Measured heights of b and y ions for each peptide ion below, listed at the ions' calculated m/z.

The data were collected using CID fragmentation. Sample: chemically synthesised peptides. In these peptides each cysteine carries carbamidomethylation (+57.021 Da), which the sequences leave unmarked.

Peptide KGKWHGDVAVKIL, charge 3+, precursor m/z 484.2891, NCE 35
245.186 22 y2
319.182 8 b5(2+)
347.693 3 b6(2+)
373.281 7 y3
405.206 23 b7(2+)
407.755 3 y8(2+)
454.741 28 b8(2+)
472.349 40 y4
476.285 7 y9(2+)
490.259 7 b9(2+)
539.793 50 b10(2+)
543.386 13 y5
569.324 5 y10(2+)
603.841 48 b11(2+)
633.372 3 y11(2+)
637.357 5 b5
642.455 15 y6
660.383 100 b12(2+)
661.883 92 y12(2+)
757.482 3 y7
809.405 2 b7
814.503 7 y8
951.562 3 y9
979.511 3 b9
1078.579 13 b10

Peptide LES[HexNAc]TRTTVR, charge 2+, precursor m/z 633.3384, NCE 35
243.134 2 b2
274.187 2 y2
316.696 1 y5(2+)
375.235 1 y3
476.283 7 y4
512.275 100 y7(2+)
533.245 3 b3
576.796 3 y8(2+)
790.394 2 b5
891.442 1 b6
992.490 1 b7
1091.558 23 b8

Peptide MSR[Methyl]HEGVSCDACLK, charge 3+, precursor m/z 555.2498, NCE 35
260.197 3 y2
263.631 3 b4(2+)
328.153 18 b5(2+)
356.663 48 b6(2+)
383.665 17 y6(2+)
389.197 4 b3
406.198 86 b7(2+)
420.228 8 y3
427.181 22 y7(2+)
449.714 33 b8(2+)
476.715 4 y8(2+)
491.265 58 y4
505.226 8 y9(2+)
526.255 28 b4
529.729 11 b9(2+)
569.747 4 y10(2+)
587.242 37 b10(2+)
606.292 38 y5
622.761 12 b11(2+)
638.276 5 y11(2+)
655.298 8 b5
702.776 23 b12(2+)
712.320 18 b6
723.335 5 y12(2+)
759.318 20 b13(2+)
766.322 56 y6
811.388 28 b7
853.354 100 y7
898.420 3 b8
952.423 7 y8
1009.444 12 y9

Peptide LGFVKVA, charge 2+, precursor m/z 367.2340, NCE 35
171.113 44 b2
189.123 3 y2
273.176 7 b5(2+)
282.181 29 y5(2+)
310.692 2 y6(2+)
317.218 14 y3
318.181 19 b3
322.710 14 b6(2+)
416.287 40 y4
417.250 18 b4
545.345 5 b5
563.355 100 y5
620.377 64 y6
644.413 19 b6

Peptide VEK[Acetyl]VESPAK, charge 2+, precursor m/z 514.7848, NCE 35
147.113 1 y1
201.621 1 y4(2+)
218.150 1 y2
229.118 26 b2
315.203 16 y3
399.224 65 b3
400.729 62 y7(2+)
402.235 41 y4
441.732 1 b8(2+)
465.251 18 y8(2+)
498.292 28 b4
531.277 52 y5
627.335 17 b5
630.346 86 y6
714.367 6 b6
800.451 100 y7
882.457 8 b8
929.494 6 y8

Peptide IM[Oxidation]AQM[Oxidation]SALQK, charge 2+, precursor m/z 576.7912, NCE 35
261.127 14 b2
275.171 4 y2
332.164 6 b3
388.255 8 y3
446.731 4 y8(2+)
459.293 5 y4
460.222 5 b4
520.249 25 y9(2+)
546.325 13 y5
607.258 4 b5
693.360 13 y6
694.290 5 b6
765.327 6 b7
821.419 14 y7
878.411 8 b8
892.456 100 y8
1006.470 10 b9
1039.491 2 y9

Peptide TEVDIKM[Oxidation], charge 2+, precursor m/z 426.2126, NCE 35
166.053 6 y1
231.098 58 b2
294.148 4 y2
330.166 11 b3
343.690 3 b6(2+)
407.232 12 y3
445.193 5 b4
522.259 24 y4
558.277 6 b5
621.328 100 y5
686.372 5 b6
750.370 2 y6